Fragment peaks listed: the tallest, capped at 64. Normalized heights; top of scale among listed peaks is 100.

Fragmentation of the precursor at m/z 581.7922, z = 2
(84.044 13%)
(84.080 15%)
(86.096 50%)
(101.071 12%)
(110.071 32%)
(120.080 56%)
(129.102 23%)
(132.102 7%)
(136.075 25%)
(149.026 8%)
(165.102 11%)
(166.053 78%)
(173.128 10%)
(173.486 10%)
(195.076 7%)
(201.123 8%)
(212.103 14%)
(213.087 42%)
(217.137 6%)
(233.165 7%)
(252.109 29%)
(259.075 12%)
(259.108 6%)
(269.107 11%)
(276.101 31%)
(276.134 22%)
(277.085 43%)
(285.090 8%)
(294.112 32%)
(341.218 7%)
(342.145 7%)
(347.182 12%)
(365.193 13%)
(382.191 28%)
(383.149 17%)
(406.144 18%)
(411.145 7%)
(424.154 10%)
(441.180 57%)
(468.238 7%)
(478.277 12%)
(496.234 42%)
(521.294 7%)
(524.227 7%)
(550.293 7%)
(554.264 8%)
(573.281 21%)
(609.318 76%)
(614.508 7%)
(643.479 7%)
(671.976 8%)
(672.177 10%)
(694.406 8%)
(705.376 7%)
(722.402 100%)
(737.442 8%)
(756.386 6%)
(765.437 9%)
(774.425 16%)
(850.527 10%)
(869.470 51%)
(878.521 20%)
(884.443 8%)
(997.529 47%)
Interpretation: IMHNLIFQM(ox)
Estimated confidence: 0.99
Runners-up: none close
Mods: oxidation on M9
Precursor error: +2.0 ppm
Matched intensity: 71%
Cleavages seen: 6 of 8
Species: Homo sapiens
Observed mass: 1161.570 Da
Residues whose order the peaks leave open: I1-H3
Identified fragments: 84.044 is immonium Q-NH3; 86.096 is immonium L/I; 101.071 is immonium Q; 110.071 is immonium H; 120.080 is immonium F; 166.053 is y1; 217.137 is a2; 252.109 is HN internal; 269.107 is MH internal; 276.101 is y2-H2O; 276.134 is FQ internal; 277.085 is y2-NH3; 294.112 is y2; 341.218 is NLI internal; 365.193 is HNL internal; 382.191 is b3; 383.149 is MHN internal; 424.154 is y3-NH3; 441.180 is y3; 468.238 is a4; 478.277 is HNLI internal; 496.234 is b4; 554.264 is y4; 573.281 is precursor-NH3²⁺; 609.318 is b5; 694.406 is a6; 705.376 is b6-NH3; 722.402 is b6; 869.470 is b7; 997.529 is b8

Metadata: The sample was sourced from Homo sapiens. Conditions of this sample: run type: fraction series; strain: SK-N-MC expressing HLA-A*02:01; material: cells; health: Ewing sarcoma; treatment: interferon gamma; dose: 100 IU/mL; time: 24 h; extract: HLA class I peptides (bb7.2 immunoprecipitation); fraction: 3. The peptides were analyzed without enzymatic digestion. The instrument was Orbitrap Fusion, and the fragmentation method was HCD.